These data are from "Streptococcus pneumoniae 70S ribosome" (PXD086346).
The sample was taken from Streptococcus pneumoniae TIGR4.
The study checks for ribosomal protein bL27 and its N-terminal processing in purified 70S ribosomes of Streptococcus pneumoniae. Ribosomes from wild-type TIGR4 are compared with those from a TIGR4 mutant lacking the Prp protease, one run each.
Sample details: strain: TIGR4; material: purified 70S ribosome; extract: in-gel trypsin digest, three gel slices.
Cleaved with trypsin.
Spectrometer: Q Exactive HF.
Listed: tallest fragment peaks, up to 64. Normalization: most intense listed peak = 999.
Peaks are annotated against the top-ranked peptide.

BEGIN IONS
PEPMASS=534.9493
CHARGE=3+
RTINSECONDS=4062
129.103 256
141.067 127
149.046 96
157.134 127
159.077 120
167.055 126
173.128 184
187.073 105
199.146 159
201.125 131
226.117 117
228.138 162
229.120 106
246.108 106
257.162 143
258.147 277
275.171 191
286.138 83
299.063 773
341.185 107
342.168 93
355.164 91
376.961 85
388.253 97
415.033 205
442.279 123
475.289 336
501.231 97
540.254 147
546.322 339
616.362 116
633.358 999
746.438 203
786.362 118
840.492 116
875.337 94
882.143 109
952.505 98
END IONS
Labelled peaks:
275.171,y2 +QK
388.253,y3 +L
475.289,y4 +S
546.322,y5 +A
633.358,y6 +S
746.438,y7 +L
187.073,b2 +AD
286.138,b3 +V
786.362,b8
129.103,y1-H2O
257.162,y2-H2O
159.077,a2
258.147,a3
173.128,internal-LS-CO
201.125,internal-LS
229.120,internal-VE
246.108,internal-SAS
Peptide call: ADVQGSVEALSASLQK
Certainty: 0.99
PTMs: none; Chemical formula: C67H115N19O26; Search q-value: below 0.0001